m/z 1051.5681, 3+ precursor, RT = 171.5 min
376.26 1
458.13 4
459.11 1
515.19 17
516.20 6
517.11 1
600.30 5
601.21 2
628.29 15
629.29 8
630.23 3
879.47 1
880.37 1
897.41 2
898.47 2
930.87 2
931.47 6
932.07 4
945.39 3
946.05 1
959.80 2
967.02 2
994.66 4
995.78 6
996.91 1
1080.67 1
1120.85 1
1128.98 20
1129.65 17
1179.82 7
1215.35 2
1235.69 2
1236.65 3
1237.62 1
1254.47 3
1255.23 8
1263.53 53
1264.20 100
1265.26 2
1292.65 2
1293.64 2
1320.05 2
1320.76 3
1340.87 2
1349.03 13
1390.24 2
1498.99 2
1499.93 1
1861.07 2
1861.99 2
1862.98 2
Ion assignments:
mz,ion
376.26,y1 +K[+229.1629]
1235.69,y8
1861.07,y12
931.47,y12^2+
1263.53,y20^2+
458.13,b3 +[+42.0106]-MFH
515.19,b4 +G
628.29,b5 +I
897.41,b8 +PAT
994.66,b9 +P
1292.65,b13
600.30,a5
1128.98,b20^2+ or y17^2+
459.11,b3 isotope
516.20,b4 isotope
629.29,b5 isotope
1293.64,b13 isotope
1861.99,y12 isotope
Candidate sequences: {"[+42.0106]-MFHGIPATPGIGAPGNK[+229.1629]PELYEEVK[+229.1629]": "90%"}
Precursor mass error: +1.4 ppm
Share of listed intensity explained: 43%
Backbone bonds with an ion: 8 of 24
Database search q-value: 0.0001
Residues whose order the peaks leave open: M1-H3, P6-T8, G10-A13, P14-K17, P18-V24

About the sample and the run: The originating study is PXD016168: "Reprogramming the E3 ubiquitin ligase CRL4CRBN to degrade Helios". The sample analysed here came from Homo sapiens. Sample details: run type: fraction series; strain: Jurkat; material: cells; health: T-cell acute lymphoblastic leukemia cell line; time: 4 hours; tmt channels: vehicle (DMSO) x3, ALV1 1 µM, ALV2 1 µM; fraction: 3. Protease: trypsin. Measured on Orbitrap Fusion Lumos (CID). MS2 resolution: low (0.5 m/z tolerance).